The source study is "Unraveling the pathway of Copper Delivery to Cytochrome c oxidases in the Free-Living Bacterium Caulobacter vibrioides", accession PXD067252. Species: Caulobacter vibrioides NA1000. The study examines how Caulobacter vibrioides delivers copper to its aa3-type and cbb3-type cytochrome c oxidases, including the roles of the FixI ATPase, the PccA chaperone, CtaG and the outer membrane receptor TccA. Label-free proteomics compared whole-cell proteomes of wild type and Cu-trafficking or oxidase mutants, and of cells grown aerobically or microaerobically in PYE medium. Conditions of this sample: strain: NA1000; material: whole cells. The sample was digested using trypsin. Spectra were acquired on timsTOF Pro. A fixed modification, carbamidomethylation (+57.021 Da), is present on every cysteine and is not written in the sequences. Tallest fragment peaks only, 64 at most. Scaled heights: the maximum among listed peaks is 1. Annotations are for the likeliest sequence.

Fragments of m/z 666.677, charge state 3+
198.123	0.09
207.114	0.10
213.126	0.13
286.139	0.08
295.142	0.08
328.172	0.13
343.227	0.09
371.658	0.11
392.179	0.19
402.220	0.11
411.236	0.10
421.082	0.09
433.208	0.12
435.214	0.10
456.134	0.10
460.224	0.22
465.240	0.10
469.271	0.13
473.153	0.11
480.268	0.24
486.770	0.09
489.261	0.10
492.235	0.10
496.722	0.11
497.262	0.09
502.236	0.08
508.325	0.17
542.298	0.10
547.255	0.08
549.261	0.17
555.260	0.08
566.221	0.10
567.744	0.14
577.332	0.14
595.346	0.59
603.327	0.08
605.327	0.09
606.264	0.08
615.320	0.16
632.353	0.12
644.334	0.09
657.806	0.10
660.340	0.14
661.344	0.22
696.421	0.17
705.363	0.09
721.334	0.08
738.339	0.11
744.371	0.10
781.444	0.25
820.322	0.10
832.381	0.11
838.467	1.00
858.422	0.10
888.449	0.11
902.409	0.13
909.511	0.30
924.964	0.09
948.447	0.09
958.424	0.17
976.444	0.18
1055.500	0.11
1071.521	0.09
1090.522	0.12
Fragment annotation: 595.346 is y5; 781.444 is y7; 838.467 is y8; 909.511 is y9; 615.320 is y19^3+; 660.340 is b7; 976.444 is b11; 577.332 is y5-H2O; 661.344 is y14-NH3^2+; 295.142 is b4-H2O; 958.424 is b11-H2O; 1071.521 is b12-H2O; 198.123 is a3; 948.447 is a11; 286.139 is internal DGL
Candidates:
1. GPASALYGSDGLAGSVSFITK (prob. 90%)
Modified residues: none
Theoretical neutral mass: 1997.0106 Da
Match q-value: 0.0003
Source protein: TonB-dependent outer membrane channel HutA (hutA, A0A0H3CA06)